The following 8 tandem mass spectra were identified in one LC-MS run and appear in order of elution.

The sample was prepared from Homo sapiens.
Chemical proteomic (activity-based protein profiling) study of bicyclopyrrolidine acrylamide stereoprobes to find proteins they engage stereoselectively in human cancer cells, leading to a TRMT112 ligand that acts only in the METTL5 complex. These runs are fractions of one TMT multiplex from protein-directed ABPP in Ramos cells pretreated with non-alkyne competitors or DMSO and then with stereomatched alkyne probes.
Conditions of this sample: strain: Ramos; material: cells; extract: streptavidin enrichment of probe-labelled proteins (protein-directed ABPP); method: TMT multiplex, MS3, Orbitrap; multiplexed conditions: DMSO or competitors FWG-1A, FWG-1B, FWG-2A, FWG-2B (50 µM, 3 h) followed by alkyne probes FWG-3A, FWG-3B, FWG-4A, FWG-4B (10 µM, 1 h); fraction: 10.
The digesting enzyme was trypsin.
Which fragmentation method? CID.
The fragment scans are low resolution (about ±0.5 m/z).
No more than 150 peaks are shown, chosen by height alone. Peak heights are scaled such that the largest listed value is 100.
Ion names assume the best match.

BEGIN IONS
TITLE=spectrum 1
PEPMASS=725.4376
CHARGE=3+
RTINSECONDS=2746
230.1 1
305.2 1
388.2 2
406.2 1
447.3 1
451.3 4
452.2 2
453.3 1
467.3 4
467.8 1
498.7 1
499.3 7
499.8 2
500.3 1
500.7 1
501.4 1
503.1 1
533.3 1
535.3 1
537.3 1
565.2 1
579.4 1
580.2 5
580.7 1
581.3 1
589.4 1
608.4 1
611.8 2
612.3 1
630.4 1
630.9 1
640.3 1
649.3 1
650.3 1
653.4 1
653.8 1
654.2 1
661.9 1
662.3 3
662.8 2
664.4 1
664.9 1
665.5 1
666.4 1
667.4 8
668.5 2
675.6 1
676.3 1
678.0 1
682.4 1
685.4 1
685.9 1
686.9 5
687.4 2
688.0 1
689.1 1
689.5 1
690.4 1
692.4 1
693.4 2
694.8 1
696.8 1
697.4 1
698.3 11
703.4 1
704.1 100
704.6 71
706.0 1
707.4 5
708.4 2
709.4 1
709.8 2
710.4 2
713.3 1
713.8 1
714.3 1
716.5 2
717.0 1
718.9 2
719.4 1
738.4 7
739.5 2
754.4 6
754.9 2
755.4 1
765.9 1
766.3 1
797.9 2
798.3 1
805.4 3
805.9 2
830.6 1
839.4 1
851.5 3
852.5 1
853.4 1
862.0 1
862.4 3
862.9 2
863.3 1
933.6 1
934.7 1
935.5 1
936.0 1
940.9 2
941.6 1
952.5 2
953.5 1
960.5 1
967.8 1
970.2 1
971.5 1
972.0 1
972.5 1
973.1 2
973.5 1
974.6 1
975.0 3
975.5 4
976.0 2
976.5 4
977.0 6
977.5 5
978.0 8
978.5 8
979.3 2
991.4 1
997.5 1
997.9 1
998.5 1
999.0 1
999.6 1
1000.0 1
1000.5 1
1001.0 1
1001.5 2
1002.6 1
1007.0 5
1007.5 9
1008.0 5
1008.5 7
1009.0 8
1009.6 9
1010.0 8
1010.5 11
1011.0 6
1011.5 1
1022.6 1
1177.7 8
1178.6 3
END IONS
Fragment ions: 451.3 y1 +K[+304.2071], 667.4 y3 +SE, 738.4 y4 +A, 851.5 y5 +L, 1177.7 y8 +PQT, 805.4 y9++ +K[+304.2071], 499.3 b3++ +[+304.2071]-M[+15.9949]IK[+304.2071], 611.8 b5++ +PQ, 662.3 b6++ +T, 718.9 b7++ +L, 754.4 b8++ +A, 797.9 b9++ +S, 668.5 y3 isotope, 739.5 y4 isotope, 852.5 y5 isotope, 1178.6 y8 isotope
Best candidate: [+304.2071]-M[+15.9949]IK[+304.2071]PQTLASEK[+304.2071] (prob. 90%)
Bond coverage: 8 of 10
Order not shown by the fragments: M1-I2, P4-Q5

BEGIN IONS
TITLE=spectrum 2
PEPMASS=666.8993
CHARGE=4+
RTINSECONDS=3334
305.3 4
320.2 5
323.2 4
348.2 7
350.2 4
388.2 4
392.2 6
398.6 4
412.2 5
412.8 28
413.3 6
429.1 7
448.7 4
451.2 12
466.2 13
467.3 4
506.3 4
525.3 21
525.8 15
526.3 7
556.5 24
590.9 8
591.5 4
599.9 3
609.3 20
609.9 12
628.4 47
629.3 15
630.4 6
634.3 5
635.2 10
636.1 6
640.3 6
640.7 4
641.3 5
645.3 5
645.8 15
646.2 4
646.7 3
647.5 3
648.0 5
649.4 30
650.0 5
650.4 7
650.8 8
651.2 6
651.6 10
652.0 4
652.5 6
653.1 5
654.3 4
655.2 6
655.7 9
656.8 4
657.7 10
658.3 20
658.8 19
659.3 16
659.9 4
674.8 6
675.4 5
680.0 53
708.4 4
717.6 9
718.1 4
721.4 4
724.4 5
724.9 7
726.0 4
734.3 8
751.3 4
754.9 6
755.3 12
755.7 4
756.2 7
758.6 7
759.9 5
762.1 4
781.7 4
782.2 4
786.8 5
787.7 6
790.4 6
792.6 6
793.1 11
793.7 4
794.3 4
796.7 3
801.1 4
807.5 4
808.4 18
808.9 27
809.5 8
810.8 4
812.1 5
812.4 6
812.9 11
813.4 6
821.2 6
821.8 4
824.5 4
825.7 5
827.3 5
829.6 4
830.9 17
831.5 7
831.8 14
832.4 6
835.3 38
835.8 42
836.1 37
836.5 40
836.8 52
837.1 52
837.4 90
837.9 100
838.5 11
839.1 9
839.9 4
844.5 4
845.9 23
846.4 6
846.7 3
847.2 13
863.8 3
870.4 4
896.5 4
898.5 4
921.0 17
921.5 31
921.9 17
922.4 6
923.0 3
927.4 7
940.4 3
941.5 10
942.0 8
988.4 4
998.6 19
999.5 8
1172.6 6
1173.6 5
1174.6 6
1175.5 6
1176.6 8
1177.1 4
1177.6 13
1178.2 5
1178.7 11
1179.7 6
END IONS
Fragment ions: 628.4 y5, 451.2 y8++ +SAD, 998.6 y9 +P, 808.9 y15++, 921.0 y17++ +PQ, 392.2 b1 +[+304.2071]-S, 824.5 b2 +K[+304.2071], 412.8 b2++, 525.3 b4++ +PQ, 609.3 b6++ +PA, 658.8 b7++ +V, 556.5 b10+++ +PPR, 680.0 b14+++, 717.6 b15+++ +L, 793.1 b17+++ +IL, 629.3 y5 isotope, 999.5 y9 isotope
Best candidate: [+304.2071]-SK[+304.2071]PQPAVPPRPSADLILNR (prob. 98%)
Bond coverage: 10 of 18
Order not shown by the fragments: P3-Q4, P5-A6, P8-R10, S12-D14, N18-R19

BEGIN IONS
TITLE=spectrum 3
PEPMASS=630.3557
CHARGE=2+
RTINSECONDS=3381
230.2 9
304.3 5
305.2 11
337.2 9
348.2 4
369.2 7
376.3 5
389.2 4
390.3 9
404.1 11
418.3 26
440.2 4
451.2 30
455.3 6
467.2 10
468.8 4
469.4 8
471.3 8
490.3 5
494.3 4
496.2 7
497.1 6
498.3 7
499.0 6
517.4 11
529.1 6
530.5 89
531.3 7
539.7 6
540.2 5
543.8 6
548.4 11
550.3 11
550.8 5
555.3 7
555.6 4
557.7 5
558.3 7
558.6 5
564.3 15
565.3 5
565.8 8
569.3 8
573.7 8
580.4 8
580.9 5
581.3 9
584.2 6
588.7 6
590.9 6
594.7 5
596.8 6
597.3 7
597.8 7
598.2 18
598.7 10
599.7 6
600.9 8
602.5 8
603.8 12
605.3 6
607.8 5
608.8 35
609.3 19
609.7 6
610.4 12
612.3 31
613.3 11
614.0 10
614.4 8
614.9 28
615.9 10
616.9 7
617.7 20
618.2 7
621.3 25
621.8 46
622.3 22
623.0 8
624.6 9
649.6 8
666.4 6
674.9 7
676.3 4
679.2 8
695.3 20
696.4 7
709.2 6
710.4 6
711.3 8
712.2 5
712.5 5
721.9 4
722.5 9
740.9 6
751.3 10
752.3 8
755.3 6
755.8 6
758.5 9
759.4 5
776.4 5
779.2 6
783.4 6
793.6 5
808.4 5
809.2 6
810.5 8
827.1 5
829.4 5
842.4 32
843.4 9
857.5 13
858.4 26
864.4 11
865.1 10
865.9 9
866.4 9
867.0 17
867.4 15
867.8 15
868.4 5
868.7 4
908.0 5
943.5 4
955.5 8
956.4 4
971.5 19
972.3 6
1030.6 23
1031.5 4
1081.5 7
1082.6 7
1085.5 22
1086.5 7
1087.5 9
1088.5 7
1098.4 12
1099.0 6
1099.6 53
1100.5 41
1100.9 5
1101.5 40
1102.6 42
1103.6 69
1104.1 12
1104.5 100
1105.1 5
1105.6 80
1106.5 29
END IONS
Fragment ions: 679.2 y5, 842.4 y6 +Y, 418.3 b1 +[+304.2071]-I, 581.3 b2 +Y, 695.3 b3 +N, 858.4 b4 +Y, 971.5 b5 +L, 1085.5 b6 +N, 390.3 a1, 621.3 precursor-H2O++, 696.4 b3 isotope, 843.4 y6 isotope, 1086.5 b6 isotope
Best candidate: [+304.2071]-IYNYLNR (prob. 90%)
Bond coverage: 6 of 6
Order not shown by the fragments: none

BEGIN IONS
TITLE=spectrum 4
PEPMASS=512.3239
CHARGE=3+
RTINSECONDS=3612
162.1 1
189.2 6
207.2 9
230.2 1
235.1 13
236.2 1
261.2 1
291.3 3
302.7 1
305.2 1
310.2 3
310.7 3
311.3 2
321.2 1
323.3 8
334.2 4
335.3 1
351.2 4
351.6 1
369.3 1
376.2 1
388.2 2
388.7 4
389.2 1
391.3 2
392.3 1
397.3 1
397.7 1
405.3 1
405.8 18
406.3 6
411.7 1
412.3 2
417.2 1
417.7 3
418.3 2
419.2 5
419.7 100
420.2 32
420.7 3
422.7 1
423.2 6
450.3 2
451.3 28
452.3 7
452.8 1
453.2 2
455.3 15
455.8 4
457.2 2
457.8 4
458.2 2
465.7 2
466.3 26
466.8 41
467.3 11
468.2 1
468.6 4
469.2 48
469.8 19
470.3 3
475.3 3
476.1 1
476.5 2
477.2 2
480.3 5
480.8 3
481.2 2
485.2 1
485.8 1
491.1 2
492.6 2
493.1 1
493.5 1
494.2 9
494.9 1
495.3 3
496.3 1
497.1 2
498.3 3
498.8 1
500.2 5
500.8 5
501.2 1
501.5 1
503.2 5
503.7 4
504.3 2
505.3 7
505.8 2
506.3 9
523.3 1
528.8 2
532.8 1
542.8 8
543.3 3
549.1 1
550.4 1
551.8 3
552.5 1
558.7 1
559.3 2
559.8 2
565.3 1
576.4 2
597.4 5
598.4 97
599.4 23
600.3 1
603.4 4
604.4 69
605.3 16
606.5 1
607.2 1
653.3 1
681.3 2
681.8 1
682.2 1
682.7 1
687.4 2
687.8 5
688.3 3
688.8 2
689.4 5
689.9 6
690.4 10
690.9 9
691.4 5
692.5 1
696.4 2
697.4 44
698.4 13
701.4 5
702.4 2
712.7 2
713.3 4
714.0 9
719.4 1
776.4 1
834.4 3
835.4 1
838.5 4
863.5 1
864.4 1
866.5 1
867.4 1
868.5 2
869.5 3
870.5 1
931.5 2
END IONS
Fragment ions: 451.3 y1 +K[+304.2071], 598.4 y2 +F, 697.4 y3 +V, 834.4 y4 +H, 417.7 y4++, 466.8 y5++ +P, 505.3 b2 +[+304.2071]-SI, 604.4 b3 +V, 701.4 b4 +P, 838.5 b5 +H, 419.7 b5++, 469.2 b6++ +V, 506.3 precursor-H2O+++, 452.3 y1 isotope, 599.4 y2 isotope, 605.3 b3 isotope, 698.4 y3 isotope, 702.4 b4 isotope, 835.4 y4 isotope
Best candidate: [+304.2071]-SIVPHVFK[+304.2071] (prob. 99%)
Bond coverage: 6 of 7
Order not shown by the fragments: S1-I2

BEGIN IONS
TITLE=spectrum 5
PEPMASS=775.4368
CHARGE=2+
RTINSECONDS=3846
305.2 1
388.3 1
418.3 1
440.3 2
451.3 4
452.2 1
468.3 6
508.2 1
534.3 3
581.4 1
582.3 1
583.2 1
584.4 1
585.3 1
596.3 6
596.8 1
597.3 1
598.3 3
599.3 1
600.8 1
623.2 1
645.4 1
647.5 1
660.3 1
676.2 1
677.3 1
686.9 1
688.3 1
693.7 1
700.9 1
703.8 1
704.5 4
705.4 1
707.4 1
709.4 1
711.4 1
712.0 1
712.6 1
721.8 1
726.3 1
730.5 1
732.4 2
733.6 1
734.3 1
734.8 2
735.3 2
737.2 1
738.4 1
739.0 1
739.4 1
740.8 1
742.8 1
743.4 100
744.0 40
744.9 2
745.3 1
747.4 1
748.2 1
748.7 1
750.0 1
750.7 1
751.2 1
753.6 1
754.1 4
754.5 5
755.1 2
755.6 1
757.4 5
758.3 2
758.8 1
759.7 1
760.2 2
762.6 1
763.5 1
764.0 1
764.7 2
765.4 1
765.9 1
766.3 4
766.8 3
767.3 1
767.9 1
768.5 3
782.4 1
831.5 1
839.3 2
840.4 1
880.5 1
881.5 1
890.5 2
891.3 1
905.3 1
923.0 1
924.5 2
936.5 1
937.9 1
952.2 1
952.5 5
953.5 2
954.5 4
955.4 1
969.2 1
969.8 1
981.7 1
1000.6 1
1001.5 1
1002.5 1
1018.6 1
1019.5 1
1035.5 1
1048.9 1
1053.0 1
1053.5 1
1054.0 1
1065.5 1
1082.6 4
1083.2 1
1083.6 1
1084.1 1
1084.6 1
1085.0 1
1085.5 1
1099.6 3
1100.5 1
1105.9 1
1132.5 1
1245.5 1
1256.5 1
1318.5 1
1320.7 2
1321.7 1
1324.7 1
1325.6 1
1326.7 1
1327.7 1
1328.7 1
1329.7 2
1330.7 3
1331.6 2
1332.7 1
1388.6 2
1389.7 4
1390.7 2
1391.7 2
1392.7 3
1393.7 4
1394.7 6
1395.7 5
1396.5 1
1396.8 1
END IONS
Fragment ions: 451.3 y1 +K[+304.2071], 598.3 y2 +M[+15.9949], 768.5 y4 +GI, 954.5 y5 +W, 468.3 b1 +[+304.2071]-Y, 596.3 b2 +Q, 952.5 b5 +WGI, 1099.6 b6 +M[+15.9949], 754.5 a3, 452.2 y1 isotope, 599.3 y2 isotope, 953.5 b5 isotope, 955.4 y5 isotope, 1100.5 b6 isotope
Best candidate: [+304.2071]-YQWGIM[+15.9949]K[+304.2071] (prob. 90%)
Bond coverage: 5 of 6
Order not shown by the fragments: G4-I5

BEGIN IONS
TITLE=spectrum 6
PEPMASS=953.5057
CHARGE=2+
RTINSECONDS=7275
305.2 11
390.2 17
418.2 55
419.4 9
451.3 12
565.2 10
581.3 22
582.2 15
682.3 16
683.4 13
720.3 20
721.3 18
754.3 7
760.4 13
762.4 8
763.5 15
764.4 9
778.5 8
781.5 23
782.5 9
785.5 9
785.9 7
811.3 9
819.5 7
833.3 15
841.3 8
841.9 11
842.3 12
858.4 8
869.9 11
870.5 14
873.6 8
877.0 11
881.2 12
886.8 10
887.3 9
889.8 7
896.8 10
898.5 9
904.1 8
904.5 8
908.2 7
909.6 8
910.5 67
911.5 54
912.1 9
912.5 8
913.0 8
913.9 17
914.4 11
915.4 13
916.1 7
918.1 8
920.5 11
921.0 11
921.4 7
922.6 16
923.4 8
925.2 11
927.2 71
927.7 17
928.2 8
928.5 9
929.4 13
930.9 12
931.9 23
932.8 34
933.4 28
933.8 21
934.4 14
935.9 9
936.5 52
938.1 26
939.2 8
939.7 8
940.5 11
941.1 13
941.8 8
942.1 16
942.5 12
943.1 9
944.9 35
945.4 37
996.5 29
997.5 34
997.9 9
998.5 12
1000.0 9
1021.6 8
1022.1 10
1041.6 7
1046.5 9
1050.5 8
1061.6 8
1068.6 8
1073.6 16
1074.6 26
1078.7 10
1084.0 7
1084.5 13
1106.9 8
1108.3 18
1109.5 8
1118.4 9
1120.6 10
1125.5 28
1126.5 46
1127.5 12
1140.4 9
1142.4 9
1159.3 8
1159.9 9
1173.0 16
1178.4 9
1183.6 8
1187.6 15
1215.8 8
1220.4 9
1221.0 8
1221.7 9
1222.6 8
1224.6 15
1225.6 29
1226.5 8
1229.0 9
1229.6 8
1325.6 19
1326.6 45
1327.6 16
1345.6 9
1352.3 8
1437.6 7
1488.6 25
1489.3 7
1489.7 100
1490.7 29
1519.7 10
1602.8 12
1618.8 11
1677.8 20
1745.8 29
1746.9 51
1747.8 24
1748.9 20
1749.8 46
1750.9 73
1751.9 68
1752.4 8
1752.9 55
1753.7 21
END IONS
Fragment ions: 720.3 y7, 833.3 y8 +L, 996.5 y9 +Y, 1125.5 y10 +E, 1224.6 y11 +V, 1325.6 y12 +T, 1488.6 y13 +Y, 418.2 b1 +[+304.2071]-L, 581.3 b2 +Y, 682.3 b3 +T, 781.5 b4 +V, 910.5 b5 +E, 1073.6 b6 +Y, 763.5 b4-H2O, 390.2 a1, 945.4 precursor-NH3++, 419.4 b1 isotope, 764.4 b4-H2O isotope, 782.5 b4 isotope
Best candidate: [+304.2071]-LYTVEYLSNMVGGR (prob. 99%)
Bond coverage: 7 of 13
Order not shown by the fragments: S8-R14

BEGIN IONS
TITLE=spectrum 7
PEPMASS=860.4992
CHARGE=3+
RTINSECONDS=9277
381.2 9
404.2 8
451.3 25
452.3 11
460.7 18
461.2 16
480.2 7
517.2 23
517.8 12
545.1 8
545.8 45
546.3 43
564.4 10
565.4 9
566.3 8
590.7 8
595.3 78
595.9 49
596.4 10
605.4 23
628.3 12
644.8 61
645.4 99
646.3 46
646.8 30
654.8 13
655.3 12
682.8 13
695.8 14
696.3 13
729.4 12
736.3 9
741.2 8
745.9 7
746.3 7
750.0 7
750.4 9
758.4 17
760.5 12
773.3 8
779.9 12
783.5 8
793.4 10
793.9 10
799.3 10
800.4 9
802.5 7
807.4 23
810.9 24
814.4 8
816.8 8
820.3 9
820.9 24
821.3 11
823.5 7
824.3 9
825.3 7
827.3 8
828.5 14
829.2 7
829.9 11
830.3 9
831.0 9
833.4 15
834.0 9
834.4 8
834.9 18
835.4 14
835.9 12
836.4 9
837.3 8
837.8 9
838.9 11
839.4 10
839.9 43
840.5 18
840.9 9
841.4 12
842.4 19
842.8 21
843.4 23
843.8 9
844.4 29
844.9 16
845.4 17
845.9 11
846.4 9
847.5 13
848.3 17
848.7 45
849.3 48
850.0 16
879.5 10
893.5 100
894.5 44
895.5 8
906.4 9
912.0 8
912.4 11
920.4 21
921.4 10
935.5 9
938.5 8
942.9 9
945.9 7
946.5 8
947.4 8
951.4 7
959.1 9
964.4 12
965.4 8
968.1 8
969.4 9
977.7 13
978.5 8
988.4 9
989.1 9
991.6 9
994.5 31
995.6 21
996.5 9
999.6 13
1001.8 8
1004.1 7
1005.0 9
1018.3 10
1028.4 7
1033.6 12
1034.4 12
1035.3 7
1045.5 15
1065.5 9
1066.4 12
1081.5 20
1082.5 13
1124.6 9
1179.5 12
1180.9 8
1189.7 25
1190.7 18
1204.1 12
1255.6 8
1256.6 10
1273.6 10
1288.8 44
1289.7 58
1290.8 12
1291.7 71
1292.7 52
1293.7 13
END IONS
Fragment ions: 451.3 y1 +K[+304.2071], 566.3 y2 +D, 893.5 y5 +PTE, 994.5 y6 +T, 1081.5 y7 +S, 1291.7 y9 +PL, 745.9 y11++ +VV, 807.4 b4, 1033.6 b6 +LL, 1189.7 b8 +GV, 1288.8 b9 +V, 644.8 b9++, 750.0 b11++ +PL, 793.4 b12++ +S, 894.5 y5 isotope, 995.6 y6 isotope, 1082.5 y7 isotope, 1190.7 b8 isotope, 1292.7 y9 isotope
Best candidate: [+304.2071]-FINQLLGVVPLSTPTEDK[+304.2071] (prob. 99%)
Bond coverage: 10 of 17
Order not shown by the fragments: F1-Q4, P10-L11, P14-E16

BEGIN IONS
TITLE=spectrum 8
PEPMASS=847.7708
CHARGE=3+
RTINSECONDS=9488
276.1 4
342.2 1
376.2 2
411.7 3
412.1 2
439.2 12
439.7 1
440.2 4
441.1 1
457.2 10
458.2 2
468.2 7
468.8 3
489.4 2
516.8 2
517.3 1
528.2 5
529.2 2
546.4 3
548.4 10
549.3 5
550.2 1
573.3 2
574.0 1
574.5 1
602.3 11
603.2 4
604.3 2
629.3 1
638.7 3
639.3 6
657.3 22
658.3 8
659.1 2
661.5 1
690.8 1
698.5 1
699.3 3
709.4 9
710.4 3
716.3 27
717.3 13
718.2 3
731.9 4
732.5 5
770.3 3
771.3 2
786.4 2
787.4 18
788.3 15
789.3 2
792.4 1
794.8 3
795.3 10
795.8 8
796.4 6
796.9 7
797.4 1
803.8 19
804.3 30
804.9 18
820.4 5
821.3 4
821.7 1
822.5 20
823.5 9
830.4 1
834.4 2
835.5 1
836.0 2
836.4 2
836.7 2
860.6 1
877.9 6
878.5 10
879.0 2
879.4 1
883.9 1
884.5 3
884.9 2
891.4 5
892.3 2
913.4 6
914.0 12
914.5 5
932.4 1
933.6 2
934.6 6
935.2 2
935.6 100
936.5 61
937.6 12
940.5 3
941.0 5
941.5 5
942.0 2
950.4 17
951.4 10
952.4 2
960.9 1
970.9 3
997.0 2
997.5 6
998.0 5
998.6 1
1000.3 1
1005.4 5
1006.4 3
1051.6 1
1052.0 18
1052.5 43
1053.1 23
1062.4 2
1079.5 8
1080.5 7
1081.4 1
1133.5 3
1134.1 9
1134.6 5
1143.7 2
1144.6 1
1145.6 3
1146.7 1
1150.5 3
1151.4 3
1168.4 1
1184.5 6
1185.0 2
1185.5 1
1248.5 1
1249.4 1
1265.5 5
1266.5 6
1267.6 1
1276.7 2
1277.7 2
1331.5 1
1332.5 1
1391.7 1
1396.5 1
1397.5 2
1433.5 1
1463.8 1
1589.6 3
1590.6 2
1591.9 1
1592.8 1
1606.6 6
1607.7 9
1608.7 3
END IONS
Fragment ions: 276.1 y2 +TR, 439.2 y3 +Y, 602.3 y4 +Y, 716.3 y5 +N, 787.4 y6 +A, 950.4 y7 +Y, 1079.5 y8 +E, 1150.5 y9 +A, 1265.5 y10 +D, 1606.6 y13 +PLM, 804.3 y13++, 546.4 b3 +[+304.2071]-AIG, 709.4 b4 +Y, 822.5 b5 +L, 935.6 b6 +I, 1145.6 b8 +PL, 731.9 b11++ +MDA, 878.5 b13++ +EY, 914.0 b14++ +A, 1052.5 b16++ +NY, 1134.1 b17++ +Y, 1589.6 y13-NH3, 795.3 y13-NH3++ or y13-H2O++, 603.2 y4 isotope, 710.4 b4 isotope, 717.3 y5 isotope, 823.5 b5 isotope, 936.5 b6 isotope, 951.4 y7 isotope, 1146.7 b8 isotope, 1590.6 y13-NH3 isotope
Best candidate: [+304.2071]-AIGYLIPLMDAEYANYYTR (prob. 99%)
Bond coverage: 14 of 18
Order not shown by the fragments: A1-G3, P7-L8, T18-R19